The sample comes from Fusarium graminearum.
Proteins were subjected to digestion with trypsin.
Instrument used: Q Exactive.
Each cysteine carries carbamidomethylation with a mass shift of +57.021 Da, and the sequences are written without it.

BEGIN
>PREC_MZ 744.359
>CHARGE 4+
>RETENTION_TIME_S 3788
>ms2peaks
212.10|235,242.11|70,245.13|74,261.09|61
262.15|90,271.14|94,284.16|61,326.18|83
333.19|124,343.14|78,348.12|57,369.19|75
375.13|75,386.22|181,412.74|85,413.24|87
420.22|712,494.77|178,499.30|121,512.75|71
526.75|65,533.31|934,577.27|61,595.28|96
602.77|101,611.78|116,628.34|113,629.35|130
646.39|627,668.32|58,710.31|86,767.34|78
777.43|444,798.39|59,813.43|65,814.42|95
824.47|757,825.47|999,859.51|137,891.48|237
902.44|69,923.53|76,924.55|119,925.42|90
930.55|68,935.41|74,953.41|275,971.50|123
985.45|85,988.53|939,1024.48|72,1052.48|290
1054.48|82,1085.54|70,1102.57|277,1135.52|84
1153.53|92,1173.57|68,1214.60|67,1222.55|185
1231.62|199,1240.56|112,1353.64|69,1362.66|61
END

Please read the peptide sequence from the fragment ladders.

The precursor's neutral mass is 2973.407 Da, given m/z 744.359 and charge 4+.

y series, reading in from the C-terminus, initial value water plus a proton (19.018):
y2 262.15: +243.13 = possibly D + K, or R + S
y3 333.19: +71.04 = A
y4 420.22: +87.03 = S
y5 533.31: +113.09 = L/I
y6 646.39: +113.08 = L/I
y7 777.43: +131.04 = M
y8 891.48: +114.05 = N
y9 988.53: +97.05 = P
y10 1102.57: +114.04 = N
y11 1231.62: +129.05 = E
y12 1362.66: +131.04 = M
Step from the last y ion to MH+: 1611.75 = a gap that this step does not resolve

For the b series, read from the N-terminus and start from a proton (1.007):
b? 595.28: +594.27 = a gap that this step does not resolve
b? 710.31: +115.03 = a gap consistent with D
b? 767.34: +57.03 = G
b? 953.41: +186.07 = W
b? 1052.48: +99.07 = V
b? 1153.53: +101.05 = T
b? 1240.56: +87.03 = S
b? 1353.64: +113.08 = L/I

Across the two ladders, b 1353.64 to the complement of y 1362.66: 259.12 = possibly K + M

The steps fix <gap 594.27><gap 115.03>GWVTSL<gap 259.12>MENPNMLLSA<gap 243.13>, where a mass stands for residues that they leave open. L is written for L/I.

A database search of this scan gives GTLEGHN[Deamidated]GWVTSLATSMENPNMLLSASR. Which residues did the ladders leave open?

GTLEGH accounts for the 594.27 gap (calc. 594.276).
N[Deamidated] accounts for the 115.03 gap (calc. 115.027).
ATS accounts for the 259.12 gap (calc. 259.117).
SR accounts for the 243.13 gap (calc. 243.133).
Calculated mass 2973.396 Da; observed 2973.407 Da.

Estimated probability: 98%
Explained peaks: {"internal NP": 212.10, "y2-NH3": 245.13, "internal ME": 261.09, "y2": 262.15, "y3": 333.19, "internal PNM": 343.14, "internal SME": 348.12, "internal MEN": 375.13, "y4": 420.22, "y9(2+)": 494.77, "b10(2+)": 526.75, "y5": 533.31, "b11(2+)": 577.27, "b6": 595.28, "b12-H2O(2+)": 611.78, "y6": 646.39, "b13-H2O(2+)": 668.32, "b7": 710.31, "b8": 767.34, "y7": 777.43, "y8": 891.48, "y17-H2O(2+)": 902.44, "a9": 925.42, "b9-H2O": 935.41, "b9": 953.41, "y9-NH3": 971.50, "y9": 988.53, "a10": 1024.48, "b10": 1052.48, "y10-NH3": 1085.54, "y10": 1102.57, "b11-H2O": 1135.52, "b11": 1153.53, "y11-NH3": 1214.60, "b12-H2O": 1222.55, "y11": 1231.62, "b12": 1240.56, "b13": 1353.64, "y12": 1362.66}